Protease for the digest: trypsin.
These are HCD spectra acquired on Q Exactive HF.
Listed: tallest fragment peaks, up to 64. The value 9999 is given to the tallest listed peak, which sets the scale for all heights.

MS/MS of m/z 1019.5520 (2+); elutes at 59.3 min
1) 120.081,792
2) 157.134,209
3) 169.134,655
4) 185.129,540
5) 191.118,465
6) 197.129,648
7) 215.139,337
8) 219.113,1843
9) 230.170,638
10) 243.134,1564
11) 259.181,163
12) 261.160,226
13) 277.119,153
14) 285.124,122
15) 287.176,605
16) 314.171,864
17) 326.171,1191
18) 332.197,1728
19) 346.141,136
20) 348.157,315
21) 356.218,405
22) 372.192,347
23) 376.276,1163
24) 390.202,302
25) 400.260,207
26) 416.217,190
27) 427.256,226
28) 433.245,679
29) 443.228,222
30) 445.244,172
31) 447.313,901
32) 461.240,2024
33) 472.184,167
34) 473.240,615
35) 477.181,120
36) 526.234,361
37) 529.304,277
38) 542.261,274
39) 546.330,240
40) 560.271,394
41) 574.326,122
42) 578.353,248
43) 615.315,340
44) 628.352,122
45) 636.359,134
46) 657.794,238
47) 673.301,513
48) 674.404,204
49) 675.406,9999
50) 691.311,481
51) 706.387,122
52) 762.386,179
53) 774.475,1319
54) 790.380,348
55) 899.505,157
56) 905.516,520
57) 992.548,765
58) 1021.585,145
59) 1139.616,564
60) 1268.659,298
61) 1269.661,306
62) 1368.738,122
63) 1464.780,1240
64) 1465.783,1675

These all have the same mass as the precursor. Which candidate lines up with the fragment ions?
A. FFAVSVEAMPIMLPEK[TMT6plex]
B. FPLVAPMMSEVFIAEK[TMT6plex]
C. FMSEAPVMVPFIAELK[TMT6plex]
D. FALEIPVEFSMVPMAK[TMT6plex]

Select D (FALEIPVEFSMVPMAK[TMT6plex]).

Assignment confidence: high
Identified fragments: 120.081 (immonium F) | 157.134 (int. AL-CO) | 169.134 (int. PV-CO) | 185.129 (int. AL) | 191.118 (a2) | 197.129 (int. PV) | 215.139 (int. LE-CO) | 219.113 (b2) | 230.170 (intact tag) | 243.134 (int. LE) | 277.119 (int. EF) | 314.171 (int. ALE) | 326.171 (int. PVE) | 332.197 (b3) | 356.218 (int. LEI) | 376.276 (y1) | 427.256 (int. ALEI) | 433.245 (a4) | 443.228 (b4-H2O) | 447.313 (y2) | 461.240 (b4) | 473.240 (int. PVEF) | 546.330 (a5) | 560.271 (int. PVEFS) | 574.326 (b5) | 578.353 (y3) | 675.406 (y4) | 691.311 (int. PVEFSM) | 774.475 (y5) | 905.516 (y6) | 992.548 (y7) | 1139.616 (y8) | 1268.659 (y9) | 1269.661 (y9 M+1) | 1464.780 (y11) | 1465.783 (y11 M+1)